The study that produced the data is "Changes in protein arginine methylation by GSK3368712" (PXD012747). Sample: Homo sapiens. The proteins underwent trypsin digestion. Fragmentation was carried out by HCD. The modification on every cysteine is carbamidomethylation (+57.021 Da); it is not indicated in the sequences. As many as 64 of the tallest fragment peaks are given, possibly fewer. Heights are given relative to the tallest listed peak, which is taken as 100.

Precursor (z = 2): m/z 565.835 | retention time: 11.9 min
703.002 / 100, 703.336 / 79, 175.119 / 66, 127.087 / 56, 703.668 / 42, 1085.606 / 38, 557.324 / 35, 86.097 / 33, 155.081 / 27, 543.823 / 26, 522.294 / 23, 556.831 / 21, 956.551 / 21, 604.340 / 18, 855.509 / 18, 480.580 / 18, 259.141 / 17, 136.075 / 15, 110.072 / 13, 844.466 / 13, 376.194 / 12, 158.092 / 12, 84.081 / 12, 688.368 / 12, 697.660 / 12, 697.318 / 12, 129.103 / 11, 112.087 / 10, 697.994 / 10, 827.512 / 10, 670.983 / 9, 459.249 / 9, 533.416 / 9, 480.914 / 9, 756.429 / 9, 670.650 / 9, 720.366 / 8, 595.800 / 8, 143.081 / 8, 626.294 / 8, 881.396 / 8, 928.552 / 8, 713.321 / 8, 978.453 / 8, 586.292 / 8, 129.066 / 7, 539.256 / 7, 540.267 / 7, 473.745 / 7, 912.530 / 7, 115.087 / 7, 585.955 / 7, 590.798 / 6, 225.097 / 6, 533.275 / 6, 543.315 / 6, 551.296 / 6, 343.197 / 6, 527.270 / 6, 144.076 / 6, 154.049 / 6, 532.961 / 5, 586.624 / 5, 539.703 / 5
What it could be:
- GAITR[+28.0313]GATVTR [fair]
Peaks accounted for:
86.097 → immonium L/I
112.087 → immonium R-NH3
129.066 → b_2+
158.092 → y_1-NH3+
175.119 → y_1+
259.141 → y_2-NH3+
343.197 → b_4+
556.831 → prec-H2O++
557.324 → prec-NH3++
604.340 → y_6+
756.429 → b_8+
827.512 → a_9+
855.509 → b_9+
928.552 → a_10+
956.551 → b_10+